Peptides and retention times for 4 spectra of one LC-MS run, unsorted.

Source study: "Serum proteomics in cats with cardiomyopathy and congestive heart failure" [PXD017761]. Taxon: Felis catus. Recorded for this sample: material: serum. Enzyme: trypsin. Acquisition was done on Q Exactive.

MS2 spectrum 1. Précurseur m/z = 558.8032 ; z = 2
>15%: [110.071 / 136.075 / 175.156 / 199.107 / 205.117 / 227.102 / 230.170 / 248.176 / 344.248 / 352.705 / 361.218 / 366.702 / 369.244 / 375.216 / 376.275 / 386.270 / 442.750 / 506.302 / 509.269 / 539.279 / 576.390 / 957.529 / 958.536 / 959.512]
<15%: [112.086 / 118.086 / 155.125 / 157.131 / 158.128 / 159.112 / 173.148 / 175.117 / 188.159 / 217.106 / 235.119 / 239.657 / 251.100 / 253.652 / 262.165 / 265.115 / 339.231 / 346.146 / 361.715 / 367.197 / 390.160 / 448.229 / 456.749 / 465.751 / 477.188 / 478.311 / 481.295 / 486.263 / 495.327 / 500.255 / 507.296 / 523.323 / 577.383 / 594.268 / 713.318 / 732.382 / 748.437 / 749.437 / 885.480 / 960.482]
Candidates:
  [+229.1629]-RHPEYSV (prob. 0.90)
Fragment matches: 118.086 is y1, 205.117 is y2, 594.268 is y5, 386.270 is b1, 523.323 is b2, 749.437 is b4, 375.216 is b4^2, 456.749 is b5^2, 500.255 is b6^2, 713.318 is y6-H2O, 506.302 is b2-NH3, 366.702 is b4-NH3^2, 448.229 is b5-NH3^2, 495.327 is a2, 110.071 is immonium H, 112.086 is immonium R-NH3, 136.075 is immonium Y, 230.170 is tag ion
RT (min): 43.0

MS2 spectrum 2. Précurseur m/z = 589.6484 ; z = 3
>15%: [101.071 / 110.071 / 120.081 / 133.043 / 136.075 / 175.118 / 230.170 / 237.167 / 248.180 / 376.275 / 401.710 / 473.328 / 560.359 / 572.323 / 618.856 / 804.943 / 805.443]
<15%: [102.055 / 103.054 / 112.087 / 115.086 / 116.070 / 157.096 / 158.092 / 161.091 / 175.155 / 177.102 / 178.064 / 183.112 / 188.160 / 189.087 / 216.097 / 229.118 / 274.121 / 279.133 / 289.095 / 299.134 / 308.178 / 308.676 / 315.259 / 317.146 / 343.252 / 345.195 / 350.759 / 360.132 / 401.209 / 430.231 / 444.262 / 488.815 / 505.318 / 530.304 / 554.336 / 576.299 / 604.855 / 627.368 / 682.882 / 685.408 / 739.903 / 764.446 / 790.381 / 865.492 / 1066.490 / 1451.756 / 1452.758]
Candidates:
  TSQLLC[+57.0215]QATGFSPK[+229.1629] (prob. 0.99)
Fragment matches: 376.275 is y1, 473.328 is y2, 237.167 is y2^2, 560.359 is y3, 764.446 is y5, 865.492 is y6, 189.087 is b2, 317.146 is b3, 430.231 is b4, 299.134 is b3-H2O, 161.091 is a2, 360.132 is int. C[+57.0215]QA, 101.071 is immonium Q, 120.081 is immonium F, 133.043 is immonium C(cam), 230.170 is tag ion
RT (min): 72.0

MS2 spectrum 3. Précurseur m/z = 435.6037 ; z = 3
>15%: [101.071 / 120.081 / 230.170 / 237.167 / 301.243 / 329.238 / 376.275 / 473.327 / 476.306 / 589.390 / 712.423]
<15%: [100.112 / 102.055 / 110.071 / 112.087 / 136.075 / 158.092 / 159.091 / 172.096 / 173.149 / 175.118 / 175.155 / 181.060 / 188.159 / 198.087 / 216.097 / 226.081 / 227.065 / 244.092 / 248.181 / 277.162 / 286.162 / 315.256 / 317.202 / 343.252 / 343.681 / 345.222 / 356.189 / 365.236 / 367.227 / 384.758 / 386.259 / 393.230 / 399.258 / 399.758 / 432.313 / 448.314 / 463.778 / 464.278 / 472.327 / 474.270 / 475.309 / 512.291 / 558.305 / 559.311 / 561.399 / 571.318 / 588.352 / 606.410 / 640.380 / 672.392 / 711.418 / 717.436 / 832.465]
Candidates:
  [+229.1629]-VFIQDPK[+229.1629] (prob. 0.98)
Fragment matches: 376.275 is y1, 473.327 is y2, 237.167 is y2^2, 588.352 is y3, 329.238 is b1, 476.306 is b2, 589.390 is b3, 301.243 is a1, 448.314 is a2, 561.399 is a3, 216.097 is int. QD-CO, 244.092 is int. QD, 101.071 is immonium Q, 120.081 is immonium F, 230.170 is tag ion
RT (min): 72.4

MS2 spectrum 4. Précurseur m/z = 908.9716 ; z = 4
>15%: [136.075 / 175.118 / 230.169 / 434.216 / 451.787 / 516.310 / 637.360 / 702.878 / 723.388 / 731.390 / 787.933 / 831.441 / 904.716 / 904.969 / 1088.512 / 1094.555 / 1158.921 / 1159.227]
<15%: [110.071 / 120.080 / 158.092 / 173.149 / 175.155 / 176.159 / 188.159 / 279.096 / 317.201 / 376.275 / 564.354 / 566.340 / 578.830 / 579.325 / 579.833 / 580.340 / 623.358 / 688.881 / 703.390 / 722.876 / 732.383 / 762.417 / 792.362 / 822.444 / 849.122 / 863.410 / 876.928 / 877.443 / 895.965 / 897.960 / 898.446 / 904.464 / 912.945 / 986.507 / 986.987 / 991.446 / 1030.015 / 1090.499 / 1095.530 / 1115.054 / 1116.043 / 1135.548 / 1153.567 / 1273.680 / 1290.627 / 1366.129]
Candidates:
  [+229.1629]-SLK[+229.1629]DEQNMGLSFYTDK[+229.1629]PQATQEQMR (prob. 0.99)
Fragment matches: 175.118 is y1, 434.216 is y3, 792.362 is y6, 863.410 is y7, 991.446 is y8, 1088.512 is y9, 723.388 is y10^2, 912.945 is y13^2, 1030.015 is y15^2, 1115.054 is y17^2, 1366.129 is y21^2, 317.201 is b1, 451.787 is b4^2, 516.310 is b5^2, 580.340 is b6^2, 637.360 is b7^2, 702.878 is b8^2, 731.390 is b9^2, 787.933 is b10^2, 831.441 is b11^2, 904.969 is b12^2, 986.507 is b13^2, 1094.555 is b15^2, 849.122 is b16^3, 1153.567 is b24^3, 158.092 is y1-NH3, 722.876 is b9-NH3^2, 822.444 is b11-H2O^2, 895.965 is b12-H2O^2, 904.464 is precursor-H2O^4, 904.716 is precursor-NH3^4, 120.080 is immonium F, 136.075 is immonium Y, 230.169 is tag ion
RT (min): 74.3